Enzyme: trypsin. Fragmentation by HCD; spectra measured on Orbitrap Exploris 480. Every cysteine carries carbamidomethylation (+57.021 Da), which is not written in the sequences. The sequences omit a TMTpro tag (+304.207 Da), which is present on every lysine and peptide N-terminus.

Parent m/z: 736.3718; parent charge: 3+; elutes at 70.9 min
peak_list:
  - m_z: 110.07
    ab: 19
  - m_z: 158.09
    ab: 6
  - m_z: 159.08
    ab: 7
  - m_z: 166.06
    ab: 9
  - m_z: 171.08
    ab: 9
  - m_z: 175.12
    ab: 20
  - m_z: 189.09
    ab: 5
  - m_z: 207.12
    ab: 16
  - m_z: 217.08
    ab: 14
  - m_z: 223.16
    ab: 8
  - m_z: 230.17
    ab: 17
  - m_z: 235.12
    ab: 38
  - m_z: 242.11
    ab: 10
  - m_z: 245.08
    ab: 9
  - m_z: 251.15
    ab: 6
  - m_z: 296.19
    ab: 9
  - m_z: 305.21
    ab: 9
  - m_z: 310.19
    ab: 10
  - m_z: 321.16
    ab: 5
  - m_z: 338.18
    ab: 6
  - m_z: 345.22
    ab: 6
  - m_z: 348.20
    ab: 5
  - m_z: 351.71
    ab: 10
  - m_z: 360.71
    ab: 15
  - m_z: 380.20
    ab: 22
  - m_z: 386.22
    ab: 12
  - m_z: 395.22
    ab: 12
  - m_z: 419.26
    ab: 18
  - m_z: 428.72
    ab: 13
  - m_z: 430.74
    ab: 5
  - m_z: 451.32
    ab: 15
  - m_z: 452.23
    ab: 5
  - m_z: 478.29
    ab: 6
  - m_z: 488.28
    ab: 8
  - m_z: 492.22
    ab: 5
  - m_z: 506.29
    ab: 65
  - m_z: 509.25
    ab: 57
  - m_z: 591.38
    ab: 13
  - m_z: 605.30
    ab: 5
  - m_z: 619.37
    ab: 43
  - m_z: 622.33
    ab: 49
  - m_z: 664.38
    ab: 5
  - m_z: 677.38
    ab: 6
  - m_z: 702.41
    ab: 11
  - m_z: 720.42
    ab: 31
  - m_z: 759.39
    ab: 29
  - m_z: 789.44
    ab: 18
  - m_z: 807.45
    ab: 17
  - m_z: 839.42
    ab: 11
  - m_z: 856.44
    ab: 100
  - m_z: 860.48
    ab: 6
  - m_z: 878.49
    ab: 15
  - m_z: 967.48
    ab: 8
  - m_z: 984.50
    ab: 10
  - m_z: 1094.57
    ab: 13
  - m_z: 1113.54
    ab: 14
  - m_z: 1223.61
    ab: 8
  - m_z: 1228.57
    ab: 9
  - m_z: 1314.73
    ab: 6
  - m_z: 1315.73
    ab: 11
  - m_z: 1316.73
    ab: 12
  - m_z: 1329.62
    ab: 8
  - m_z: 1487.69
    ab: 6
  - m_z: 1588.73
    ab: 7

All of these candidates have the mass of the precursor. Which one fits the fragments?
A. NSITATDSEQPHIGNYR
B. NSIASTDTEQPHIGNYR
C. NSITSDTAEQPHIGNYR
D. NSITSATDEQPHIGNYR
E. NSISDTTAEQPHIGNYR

Best fit: D
Matched b and y ions per candidate: 19 for A, 19 for B, 20 for C, 23 for D and 17 for E.

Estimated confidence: high, 99%
Peak assignments: 856.44 (y7+); 506.29 (b2+); 509.25 (y4+); 622.33 (y5+); 619.37 (b3+); 235.12 (internal PH); 720.42 (b4+); 759.39 (y6+); 380.20 (y6++); 175.12 (y1+); 110.07 (H immonium); 789.44 (b5-H2O+); 419.26 (b1+); 807.45 (b5+); 207.12 (internal PH-CO); 878.49 (b6+); 1113.54 (y9+); 217.08 (internal TD); 428.72 (y7++); 1094.57 (b8+); 591.38 (a3+); 839.42 (y7-NH3+); 702.41 (b4-H2O+); 984.50 (y8+); 171.08 (internal TS-H2O); 245.08 (internal DE); 1228.57 (y10+); 305.21 (intact tag); 1329.62 (y11+); 967.48 (y8-NH3+); 488.28 (b2-H2O+); 223.16 (internal HI-CO); 1223.61 (b9+); 1588.73 (y14+); 159.08 (internal SA); 1487.69 (y13+); 251.15 (internal HI); 860.48 (b6-H2O+); 478.29 (a2+); 158.09 (y1-NH3+); 338.18 (y2+); 348.20 (internal PHI); 605.30 (y5-NH3+); 189.09 (internal TS); 321.16 (y2-NH3+); 492.22 (y4-NH3+); 452.23 (y3+)